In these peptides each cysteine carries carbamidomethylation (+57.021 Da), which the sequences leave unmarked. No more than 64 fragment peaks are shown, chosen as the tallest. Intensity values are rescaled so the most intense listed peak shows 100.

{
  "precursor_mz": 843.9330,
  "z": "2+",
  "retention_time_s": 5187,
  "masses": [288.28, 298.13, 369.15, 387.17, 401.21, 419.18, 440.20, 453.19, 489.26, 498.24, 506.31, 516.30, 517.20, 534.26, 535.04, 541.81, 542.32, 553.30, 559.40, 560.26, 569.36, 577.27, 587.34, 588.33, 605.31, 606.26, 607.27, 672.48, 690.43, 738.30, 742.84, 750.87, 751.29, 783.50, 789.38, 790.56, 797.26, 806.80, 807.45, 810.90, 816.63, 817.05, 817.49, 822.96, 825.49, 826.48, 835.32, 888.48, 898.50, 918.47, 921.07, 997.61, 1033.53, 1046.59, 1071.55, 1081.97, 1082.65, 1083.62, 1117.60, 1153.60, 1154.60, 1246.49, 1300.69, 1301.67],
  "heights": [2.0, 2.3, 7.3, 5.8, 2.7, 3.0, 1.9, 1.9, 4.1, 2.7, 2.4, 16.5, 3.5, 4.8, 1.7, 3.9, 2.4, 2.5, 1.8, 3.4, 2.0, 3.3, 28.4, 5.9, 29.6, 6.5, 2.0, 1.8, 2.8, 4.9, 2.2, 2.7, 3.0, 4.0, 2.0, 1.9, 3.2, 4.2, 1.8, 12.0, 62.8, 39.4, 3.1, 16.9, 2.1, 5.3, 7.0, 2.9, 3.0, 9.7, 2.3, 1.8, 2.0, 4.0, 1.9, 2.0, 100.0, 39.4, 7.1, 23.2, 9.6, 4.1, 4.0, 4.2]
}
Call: SVEAFAPPVVEAESVR 90%
Modifications: none
Calculated mass: 1685.8625 Da
Mass error: -6.5 ppm
Backbone bonds with an ion: 7 of 15
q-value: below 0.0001
From protein: MIR domain-containing protein (AB1Y20_000761, A0AB34K5R9)
Location: 2611-2626
Taxon: Prymnesium parvum
Residues the ladder does not order: S1-V2, E3-A4, E11-R16
Fragment matches: a3 at 288.28; b3-H2O at 298.13; b4-H2O at 369.15; b4 at 387.17; a5 at 506.31; b5-H2O at 516.30; b5 at 534.26; y10 2+ at 541.81; b6-H2O at 587.34; b6-H2O 13C at 588.33; b6 at 605.31; b6 13C at 606.26; y6 at 690.43; y14 2+ at 750.87; y7 at 789.38; y8 at 888.48; b9 at 898.50; b10 at 997.61; y10 at 1082.65; y10 13C at 1083.62; y11 at 1153.60; y11 13C at 1154.60; y12 at 1300.69

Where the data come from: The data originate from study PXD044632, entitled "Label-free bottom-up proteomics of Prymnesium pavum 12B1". The sample under study is from Prymnesium parvum. Conditions of this sample: strain: 12B1; material: lyophilized cell pellet; extract: tryptic peptides (urea/SDS lysate). Digested with trypsin. Measured on Orbitrap Fusion (CID). The fragment scans are low resolution (about ±0.5 m/z).